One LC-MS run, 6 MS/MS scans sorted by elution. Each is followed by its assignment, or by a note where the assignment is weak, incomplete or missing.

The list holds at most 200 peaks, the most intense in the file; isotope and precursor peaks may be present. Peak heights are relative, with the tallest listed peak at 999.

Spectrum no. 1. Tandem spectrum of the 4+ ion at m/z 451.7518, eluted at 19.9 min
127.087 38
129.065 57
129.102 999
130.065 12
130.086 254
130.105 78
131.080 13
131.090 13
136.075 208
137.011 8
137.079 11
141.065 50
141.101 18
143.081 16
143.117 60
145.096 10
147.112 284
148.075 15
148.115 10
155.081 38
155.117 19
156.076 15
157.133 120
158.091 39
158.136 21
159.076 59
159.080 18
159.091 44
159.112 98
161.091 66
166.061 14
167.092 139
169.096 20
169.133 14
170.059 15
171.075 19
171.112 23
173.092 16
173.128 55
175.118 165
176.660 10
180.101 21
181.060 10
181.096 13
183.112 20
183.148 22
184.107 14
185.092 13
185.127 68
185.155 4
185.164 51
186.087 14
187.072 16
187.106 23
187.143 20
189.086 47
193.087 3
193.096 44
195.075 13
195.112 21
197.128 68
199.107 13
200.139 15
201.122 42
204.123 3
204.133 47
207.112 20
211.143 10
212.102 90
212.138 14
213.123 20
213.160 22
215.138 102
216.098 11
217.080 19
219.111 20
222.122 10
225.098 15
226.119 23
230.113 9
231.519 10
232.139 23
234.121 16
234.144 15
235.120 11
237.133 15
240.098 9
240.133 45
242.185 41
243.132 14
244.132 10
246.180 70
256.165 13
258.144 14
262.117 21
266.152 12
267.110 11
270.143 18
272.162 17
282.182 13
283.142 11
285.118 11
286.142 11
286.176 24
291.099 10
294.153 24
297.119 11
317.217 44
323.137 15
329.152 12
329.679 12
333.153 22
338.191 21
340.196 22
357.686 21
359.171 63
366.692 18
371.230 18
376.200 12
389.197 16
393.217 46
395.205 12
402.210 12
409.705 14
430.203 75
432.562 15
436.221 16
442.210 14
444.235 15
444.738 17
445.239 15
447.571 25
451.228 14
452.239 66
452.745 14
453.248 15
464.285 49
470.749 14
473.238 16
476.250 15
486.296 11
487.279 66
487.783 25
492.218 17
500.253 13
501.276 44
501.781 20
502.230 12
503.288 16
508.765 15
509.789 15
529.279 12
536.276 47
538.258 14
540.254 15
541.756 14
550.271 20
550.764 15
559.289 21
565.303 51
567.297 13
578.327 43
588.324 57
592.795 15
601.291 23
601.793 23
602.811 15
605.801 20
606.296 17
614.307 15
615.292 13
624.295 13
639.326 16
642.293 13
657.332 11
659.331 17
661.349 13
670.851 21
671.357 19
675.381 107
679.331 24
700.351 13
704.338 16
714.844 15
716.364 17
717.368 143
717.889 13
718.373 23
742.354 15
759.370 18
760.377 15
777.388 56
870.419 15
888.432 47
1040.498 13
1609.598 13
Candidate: LKEIVHSH(+57.02)QPNFAVK [long shot, 35%] or LKEIVH(+57.02)SHQPNFAVK [long shot, 30%]
The site of the modification is ambiguous.
Peak identities under the best match: y1 (147.112), y2 (246.180), y3 (317.217), y3^2+ (159.112), y4 (464.285), y5 (578.327), y6 (675.381), y6^2+ (338.191), b2 (242.185), b3 (371.230), b8^2+ (501.276), b9^2+ (565.303), b11^2+ (670.851), b11^3+ (447.571), y1-H2O (129.102), y1-NH3 (130.086), y6-NH3^2+ (329.679), b4-NH3^2+ (234.144), int. NFA (333.153), int. PNF (359.171), int. PNFA (430.203), y1-H2O 13C (130.105), y1-NH3 13C (131.090), y1 13C (148.115), b8^2+ 13C (501.781), b11^2+ 13C (671.357)

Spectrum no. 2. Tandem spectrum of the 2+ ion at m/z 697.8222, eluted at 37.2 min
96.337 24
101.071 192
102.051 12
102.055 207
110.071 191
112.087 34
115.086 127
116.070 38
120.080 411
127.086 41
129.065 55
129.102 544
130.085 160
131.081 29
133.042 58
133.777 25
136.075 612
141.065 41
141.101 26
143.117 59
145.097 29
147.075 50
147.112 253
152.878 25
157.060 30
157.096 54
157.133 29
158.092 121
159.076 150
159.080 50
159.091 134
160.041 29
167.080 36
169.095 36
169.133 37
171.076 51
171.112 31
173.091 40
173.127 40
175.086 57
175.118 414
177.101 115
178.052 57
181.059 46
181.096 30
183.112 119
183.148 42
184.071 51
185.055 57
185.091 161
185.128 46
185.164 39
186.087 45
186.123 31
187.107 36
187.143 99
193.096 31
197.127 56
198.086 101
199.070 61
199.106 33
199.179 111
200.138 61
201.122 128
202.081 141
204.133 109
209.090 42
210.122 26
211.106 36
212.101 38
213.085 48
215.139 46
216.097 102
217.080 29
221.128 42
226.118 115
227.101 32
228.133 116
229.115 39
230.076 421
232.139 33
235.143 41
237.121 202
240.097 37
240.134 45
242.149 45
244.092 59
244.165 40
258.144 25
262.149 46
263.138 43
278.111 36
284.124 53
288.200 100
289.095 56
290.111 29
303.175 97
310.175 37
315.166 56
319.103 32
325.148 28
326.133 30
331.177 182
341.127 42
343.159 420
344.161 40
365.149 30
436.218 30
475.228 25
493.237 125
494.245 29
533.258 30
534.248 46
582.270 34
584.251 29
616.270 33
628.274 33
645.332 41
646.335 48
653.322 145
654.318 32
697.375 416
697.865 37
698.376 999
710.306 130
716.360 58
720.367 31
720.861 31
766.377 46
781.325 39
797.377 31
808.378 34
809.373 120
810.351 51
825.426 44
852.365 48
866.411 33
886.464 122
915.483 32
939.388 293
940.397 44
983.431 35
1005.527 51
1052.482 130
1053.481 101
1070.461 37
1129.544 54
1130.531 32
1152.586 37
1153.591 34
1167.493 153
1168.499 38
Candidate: NDLLSAC(+57.02)QGSW(+15.99)K [likely, 75%]
Peak identities: y1 (147.112), y3 (436.218), y4 (493.237), y6 (781.325), y7 (852.365), y8 (939.388), y9 (1052.482), b2 (230.076), b3 (343.159), y1-H2O (129.102), y1-NH3 (130.085), y2-H2O (331.177), y4-H2O (475.228), b3-H2O (325.148), b3-NH3 (326.133), a2 (202.081), a3 (315.166), int. SAC(+57.02) (319.103), immonium Q (101.071), immonium C(cam) (133.042), immonium W (159.091), b3 13C (344.161), y4 13C (494.245), y8 13C (940.397), y9 13C (1053.481)

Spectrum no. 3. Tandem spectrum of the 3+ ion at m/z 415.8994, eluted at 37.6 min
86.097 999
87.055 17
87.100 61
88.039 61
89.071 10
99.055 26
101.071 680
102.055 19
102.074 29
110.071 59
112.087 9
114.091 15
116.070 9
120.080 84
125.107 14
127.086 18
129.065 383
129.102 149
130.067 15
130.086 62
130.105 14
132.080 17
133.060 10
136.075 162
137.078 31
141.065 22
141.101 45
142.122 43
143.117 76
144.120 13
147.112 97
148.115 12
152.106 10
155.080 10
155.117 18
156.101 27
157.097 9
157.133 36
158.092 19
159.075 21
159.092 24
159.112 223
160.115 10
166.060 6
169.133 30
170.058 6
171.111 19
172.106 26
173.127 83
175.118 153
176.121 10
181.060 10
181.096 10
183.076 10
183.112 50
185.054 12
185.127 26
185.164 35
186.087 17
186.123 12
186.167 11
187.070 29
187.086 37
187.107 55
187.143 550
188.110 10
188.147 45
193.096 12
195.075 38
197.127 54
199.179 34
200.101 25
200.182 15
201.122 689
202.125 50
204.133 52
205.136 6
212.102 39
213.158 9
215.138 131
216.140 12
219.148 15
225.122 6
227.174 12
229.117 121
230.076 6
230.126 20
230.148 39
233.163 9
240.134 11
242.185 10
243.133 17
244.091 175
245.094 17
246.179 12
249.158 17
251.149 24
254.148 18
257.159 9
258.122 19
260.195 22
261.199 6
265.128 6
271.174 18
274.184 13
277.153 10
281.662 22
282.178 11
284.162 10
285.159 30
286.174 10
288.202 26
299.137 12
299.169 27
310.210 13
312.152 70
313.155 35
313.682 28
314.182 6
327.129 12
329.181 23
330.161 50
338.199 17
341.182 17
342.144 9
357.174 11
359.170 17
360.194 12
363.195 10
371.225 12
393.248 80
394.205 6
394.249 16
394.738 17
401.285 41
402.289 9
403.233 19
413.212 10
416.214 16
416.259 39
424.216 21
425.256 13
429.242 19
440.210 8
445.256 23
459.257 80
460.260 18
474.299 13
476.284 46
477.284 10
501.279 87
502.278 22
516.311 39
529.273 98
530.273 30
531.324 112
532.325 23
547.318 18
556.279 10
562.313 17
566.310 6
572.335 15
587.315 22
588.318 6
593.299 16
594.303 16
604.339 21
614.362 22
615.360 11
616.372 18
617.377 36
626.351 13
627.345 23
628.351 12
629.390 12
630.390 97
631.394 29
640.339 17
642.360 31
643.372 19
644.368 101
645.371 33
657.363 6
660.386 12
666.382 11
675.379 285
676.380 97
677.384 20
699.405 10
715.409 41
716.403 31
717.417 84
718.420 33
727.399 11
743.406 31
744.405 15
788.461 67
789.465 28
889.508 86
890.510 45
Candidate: GADITIAQMVVK [likely, 75%]
Peak identities: y1 (147.112), y2 (246.179), y3^2+ (173.127), y4 (476.284), y5 (604.339), y6 (675.379), y6^2+ (338.199), y7 (788.461), y7^2+ (394.738), y8 (889.508), y8^2+ (445.256), b2 (129.065), b3 (244.091), b4 (357.174), y1-H2O (129.102), y1-NH3 (130.086), y4-NH3 (459.257), y5-NH3 (587.315), b5-H2O (440.210), a2 (101.071), a4 (329.181), int. TIA (286.174), int. DIT-H2O (312.152), int. DIT (330.161), int. QMV (359.170), immonium L/I (86.097), immonium D (88.039), immonium L/I 13C (87.100), a2 13C (102.074), b2 13C (130.067), y1-H2O 13C (130.105), y1 13C (148.115), b3 13C (245.094), y4-NH3 13C (460.260), y4 13C (477.284), y5-NH3 13C (588.318), y6 13C (676.380), y6 13C2 (677.384), y7 13C (789.465), y8 13C (890.510)

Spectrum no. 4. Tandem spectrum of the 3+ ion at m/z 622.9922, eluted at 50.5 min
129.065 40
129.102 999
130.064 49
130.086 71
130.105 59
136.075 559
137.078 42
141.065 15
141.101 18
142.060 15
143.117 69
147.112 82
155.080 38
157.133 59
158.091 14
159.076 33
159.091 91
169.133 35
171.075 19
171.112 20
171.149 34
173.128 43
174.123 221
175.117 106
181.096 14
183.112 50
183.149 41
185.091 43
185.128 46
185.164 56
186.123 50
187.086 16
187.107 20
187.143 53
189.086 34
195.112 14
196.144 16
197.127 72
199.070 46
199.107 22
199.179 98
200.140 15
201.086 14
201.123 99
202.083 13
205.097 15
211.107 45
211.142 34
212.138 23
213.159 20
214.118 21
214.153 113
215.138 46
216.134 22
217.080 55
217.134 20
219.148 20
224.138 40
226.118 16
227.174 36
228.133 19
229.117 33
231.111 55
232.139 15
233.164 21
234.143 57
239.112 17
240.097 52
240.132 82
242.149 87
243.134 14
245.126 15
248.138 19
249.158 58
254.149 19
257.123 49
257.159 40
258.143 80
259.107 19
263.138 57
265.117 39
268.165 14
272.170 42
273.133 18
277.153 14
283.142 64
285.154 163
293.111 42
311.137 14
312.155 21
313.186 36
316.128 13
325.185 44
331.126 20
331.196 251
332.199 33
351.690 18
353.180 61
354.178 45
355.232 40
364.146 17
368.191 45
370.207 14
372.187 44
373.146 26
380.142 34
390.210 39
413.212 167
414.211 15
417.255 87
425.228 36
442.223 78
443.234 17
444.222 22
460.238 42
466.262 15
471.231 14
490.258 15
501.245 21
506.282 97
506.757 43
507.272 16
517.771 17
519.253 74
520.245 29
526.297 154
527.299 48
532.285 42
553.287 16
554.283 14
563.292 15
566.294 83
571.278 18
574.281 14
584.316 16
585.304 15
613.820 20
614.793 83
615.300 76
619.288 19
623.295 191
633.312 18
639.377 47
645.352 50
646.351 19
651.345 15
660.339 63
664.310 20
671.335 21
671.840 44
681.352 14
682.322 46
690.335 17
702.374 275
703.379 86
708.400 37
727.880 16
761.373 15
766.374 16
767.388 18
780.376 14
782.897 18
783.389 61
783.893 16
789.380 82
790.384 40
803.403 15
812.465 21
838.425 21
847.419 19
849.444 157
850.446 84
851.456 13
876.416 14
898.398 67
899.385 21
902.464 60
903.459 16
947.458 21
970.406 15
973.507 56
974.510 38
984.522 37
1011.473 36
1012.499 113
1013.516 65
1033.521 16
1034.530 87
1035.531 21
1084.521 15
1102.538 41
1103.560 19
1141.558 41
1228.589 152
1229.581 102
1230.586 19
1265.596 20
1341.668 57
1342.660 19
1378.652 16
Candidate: (+57.02)-VQQLISEYFGGKEPSK [likely, 75%]
Peak identities: y1 (147.112), y2 (234.143), y3 (331.196), y4 (460.238), y6 (645.352), y7 (702.374), y7^2+ (351.690), y8 (849.444), y8^2+ (425.228), y9 (1012.499), y9^2+ (506.757), y10 (1141.558), y10^2+ (571.278), y11 (1228.589), y11^2+ (614.793), y12 (1341.668), y12^2+ (671.335), y13^2+ (727.880), b2 (285.154), b3 (413.212), b4 (526.297), b5 (639.377), y1-NH3 (130.086), y2-H2O (216.134), y3-H2O (313.186), y4-H2O (442.223), y14-H2O^2+ (782.897), y14-NH3^2+ (783.389), y15-NH3^2+ (847.419), b6-H2O (708.400), b7-NH3 (838.425), a1 (129.102), a2 (257.159), int. IS-CO (173.128), int. IS-H2O (183.112), int. PS (185.091), int. GK (186.123), int. SE-CO (189.086), int. SE-H2O (199.070), int. LI-CO (199.179), int. IS (201.123), int. FG (205.097), int. QL-CO (214.153), int. SE (217.080), int. LI (227.174), int. KE-H2O (240.132), int. QL (242.149), int. QQ (257.123), int. KE (258.143), int. EY-CO (265.117), int. YF-CO (283.142), int. EY (293.111), int. YF (311.137), int. QLI (355.232), int. QQL (370.207), int. GGKE (372.187), int. SEY (380.142), int. FGGK (390.210), immonium Y (136.075), a1 13C (130.105), immonium Y 13C (137.078), y3 13C (332.199), b4 13C (527.299), y11^2+ 13C (615.300), y6 13C (646.351), y7 13C (703.379), y14-NH3^2+ 13C (783.893), y8 13C (850.446), y8 13C2 (851.456)

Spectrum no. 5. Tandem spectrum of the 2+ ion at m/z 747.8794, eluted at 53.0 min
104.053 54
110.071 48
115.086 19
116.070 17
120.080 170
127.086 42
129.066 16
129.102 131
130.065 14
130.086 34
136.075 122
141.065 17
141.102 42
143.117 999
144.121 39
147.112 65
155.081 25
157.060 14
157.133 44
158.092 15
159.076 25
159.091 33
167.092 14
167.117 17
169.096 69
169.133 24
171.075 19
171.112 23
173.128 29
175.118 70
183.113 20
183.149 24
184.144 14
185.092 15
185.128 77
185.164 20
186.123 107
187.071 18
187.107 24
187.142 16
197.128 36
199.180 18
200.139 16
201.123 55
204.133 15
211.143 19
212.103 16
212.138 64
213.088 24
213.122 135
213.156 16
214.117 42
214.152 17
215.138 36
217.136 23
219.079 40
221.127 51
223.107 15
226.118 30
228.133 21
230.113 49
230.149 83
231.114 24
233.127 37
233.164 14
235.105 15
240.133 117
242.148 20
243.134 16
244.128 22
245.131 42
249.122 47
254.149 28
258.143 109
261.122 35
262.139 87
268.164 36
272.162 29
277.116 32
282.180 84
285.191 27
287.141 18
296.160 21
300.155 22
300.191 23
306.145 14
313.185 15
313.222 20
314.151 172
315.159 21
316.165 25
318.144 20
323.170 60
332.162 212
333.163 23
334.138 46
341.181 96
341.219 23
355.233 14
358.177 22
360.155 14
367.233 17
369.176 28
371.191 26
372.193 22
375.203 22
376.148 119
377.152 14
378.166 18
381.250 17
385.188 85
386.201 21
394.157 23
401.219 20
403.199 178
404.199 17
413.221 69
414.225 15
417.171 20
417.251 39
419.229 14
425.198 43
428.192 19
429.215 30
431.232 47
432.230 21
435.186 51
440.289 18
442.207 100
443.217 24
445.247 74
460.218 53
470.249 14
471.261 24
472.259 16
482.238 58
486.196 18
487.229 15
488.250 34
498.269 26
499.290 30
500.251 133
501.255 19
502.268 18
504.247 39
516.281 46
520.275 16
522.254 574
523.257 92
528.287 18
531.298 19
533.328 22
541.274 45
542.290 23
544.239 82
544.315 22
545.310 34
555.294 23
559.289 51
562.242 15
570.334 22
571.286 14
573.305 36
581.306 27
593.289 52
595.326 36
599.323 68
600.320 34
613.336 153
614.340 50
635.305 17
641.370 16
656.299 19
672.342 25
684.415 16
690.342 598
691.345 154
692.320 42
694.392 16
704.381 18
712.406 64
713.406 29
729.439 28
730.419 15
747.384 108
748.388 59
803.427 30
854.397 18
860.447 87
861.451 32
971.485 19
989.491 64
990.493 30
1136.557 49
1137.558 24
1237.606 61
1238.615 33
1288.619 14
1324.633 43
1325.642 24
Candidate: (+57.02)-LSTFEGIPAPYDK [very likely, 90%]
Molecular formula: C69H103N15O22
Calculated monoisotopic mass: 1493.7402 Da
Error: +2.7 ppm
Peak identities: y1 (147.112), y2 (262.139), y3 (425.198), y4 (522.254), y5 (593.289), y6 (690.342), y7 (803.427), y8 (860.447), y9 (989.491), y10 (1136.557), y11 (1237.606), y12 (1324.633), b1 (171.112), b2 (258.143), b5 (635.305), b6 (692.320), y1-H2O (129.102), y1-NH3 (130.086), y2-H2O (244.128), y4-H2O (504.247), y9-H2O (971.485), b2-H2O (240.133), b3-H2O (341.181), b4-H2O (488.250), a1 (143.117), a2 (230.149), int. PA-CO (141.102), int. EG-CO (159.076), int. PA (169.096), int. IP-CO (183.149), int. EG (187.071), int. IP (211.143), int. TF-CO (221.127), int. TF-H2O (231.114), int. PY-CO (233.127), int. TF (249.122), int. PY (261.122), int. GIP (268.164), int. FE (277.116), int. IPA (282.180), int. EGI (300.155), int. FEG (334.138), int. TFE-H2O (360.155), int. PYD (376.148), int. TFE (378.166), int. TFEG (435.186), int. PAPYD (544.239), immonium F (120.080), immonium Y (136.075), a1 13C (144.121), int. PYD 13C (377.152), y4 13C (523.257), y6 13C (691.345), y8 13C (861.451), y9 13C (990.493), y10 13C (1137.558), y11 13C (1238.615), y12 13C (1325.642)

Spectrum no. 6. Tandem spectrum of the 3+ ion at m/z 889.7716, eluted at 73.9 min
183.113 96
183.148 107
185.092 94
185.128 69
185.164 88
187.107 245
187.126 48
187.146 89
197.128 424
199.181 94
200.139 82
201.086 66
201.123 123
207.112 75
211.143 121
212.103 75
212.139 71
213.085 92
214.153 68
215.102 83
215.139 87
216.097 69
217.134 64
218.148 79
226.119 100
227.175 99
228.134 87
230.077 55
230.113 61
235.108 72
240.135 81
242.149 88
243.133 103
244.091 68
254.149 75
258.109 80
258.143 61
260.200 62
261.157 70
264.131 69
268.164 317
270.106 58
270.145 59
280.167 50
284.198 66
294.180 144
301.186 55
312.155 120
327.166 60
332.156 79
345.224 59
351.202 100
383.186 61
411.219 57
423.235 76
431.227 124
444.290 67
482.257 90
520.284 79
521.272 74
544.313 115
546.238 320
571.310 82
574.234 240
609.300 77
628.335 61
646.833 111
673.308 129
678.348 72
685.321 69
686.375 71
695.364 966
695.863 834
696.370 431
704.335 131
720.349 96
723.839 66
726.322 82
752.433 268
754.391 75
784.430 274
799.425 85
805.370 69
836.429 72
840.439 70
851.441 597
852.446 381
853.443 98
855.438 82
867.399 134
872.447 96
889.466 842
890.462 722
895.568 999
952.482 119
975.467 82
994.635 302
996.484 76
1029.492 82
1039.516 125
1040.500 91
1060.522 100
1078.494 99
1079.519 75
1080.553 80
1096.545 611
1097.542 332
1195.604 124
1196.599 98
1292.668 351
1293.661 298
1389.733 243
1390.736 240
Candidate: DVPVAYLTC(+57.02)NGSPPVGSTPSLMTFR isolated at M+1 [near certain, 98%]
Molecular formula: C117H184N30O37S2
Calculated monoisotopic mass: 2665.2880 Da
Peak identities: y3 (423.235), y6 (754.391), y7 (851.441), y8 (952.482), y9 (1039.516), y10 (1096.545), y11 (1195.604), y12 (1292.668), y12^2+ (646.833), y13 (1389.733), y13^2+ (695.364), b2 (215.102), b3 (312.155), b4 (411.219), b5 (482.257), y10-NH3 (1079.519), a2 (187.107), int. PVG (254.149), int. PVA (268.164), int. PPV (294.180), int. PPVG (351.202), int. PVAY (431.227), int. PVAYL (544.313), y13^2+ 13C (695.863), y13^2+ 13C2 (696.370), y7 13C (852.446), y7 13C2 (853.443), y10 13C (1097.542), y11 13C (1196.599), y12 13C (1293.661), y13 13C (1390.736)

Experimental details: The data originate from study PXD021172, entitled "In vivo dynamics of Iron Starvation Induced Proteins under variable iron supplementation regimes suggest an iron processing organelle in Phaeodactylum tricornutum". Organism(s): Phaeodactylum tricornutum. Sample conditions: material: cells. Proteins were subjected to digestion with trypsin. Note that the instrument was Q Exactive Plus.